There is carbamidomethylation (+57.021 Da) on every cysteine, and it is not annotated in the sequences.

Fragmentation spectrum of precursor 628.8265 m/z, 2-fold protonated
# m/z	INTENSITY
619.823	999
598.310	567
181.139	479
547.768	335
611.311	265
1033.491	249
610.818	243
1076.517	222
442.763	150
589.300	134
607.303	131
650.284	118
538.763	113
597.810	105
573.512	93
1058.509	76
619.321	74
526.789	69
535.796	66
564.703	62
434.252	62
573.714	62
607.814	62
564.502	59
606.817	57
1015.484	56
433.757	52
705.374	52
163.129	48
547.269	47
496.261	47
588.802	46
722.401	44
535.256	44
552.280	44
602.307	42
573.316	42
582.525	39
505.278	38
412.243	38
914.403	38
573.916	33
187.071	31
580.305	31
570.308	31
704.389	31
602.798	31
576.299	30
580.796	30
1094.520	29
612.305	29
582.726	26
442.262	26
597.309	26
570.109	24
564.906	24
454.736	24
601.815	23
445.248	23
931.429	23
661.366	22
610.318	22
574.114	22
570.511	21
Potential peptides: {"GEADR[Label:13C(6)]DTYR[Label:13C(6)]R[Label:13C(6)]": "99%"}
PTMs: a heavy SILAC label on R5, a heavy SILAC label on R9 and a heavy SILAC label on R10
Chemical formula: C31[13C]18H79N19O19
Calculated monoisotopic mass: 1255.6403 Da
Precursor mass error: -1.5 ppm
From protein: Small ribosomal subunit protein eS10 (RPS10, P46783)
Organism: Homo sapiens
Neutral mass: 1255.638 Da
Peaks accounted for: y1-H2O at 163.129, y1 at 181.139, b2 at 187.071, y6-H2O++ at 433.757, y6-NH3++ at 434.252, y6++ at 442.763, y8-H2O++ at 526.789, b5 at 535.256, y8++ at 535.796, b9++ at 538.763, parent-H2O++ at 619.823, b6 at 650.284, y5-H2O at 704.389, y5-NH3 at 705.374, y5 at 722.401, b8 at 914.403, b9-H2O at 1058.509, b9 at 1076.517

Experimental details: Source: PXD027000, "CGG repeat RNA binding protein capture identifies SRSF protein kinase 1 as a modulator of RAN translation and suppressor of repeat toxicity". Species: Homo sapiens. Conditions of this sample: strain: HEK293T; material: cells; extract: FLAG pull-down of PP7-tagged RNA. Enzymatic digestion was performed using trypsin. Spectra were acquired by HCD fragmentation; the instrument was Orbitrap Fusion.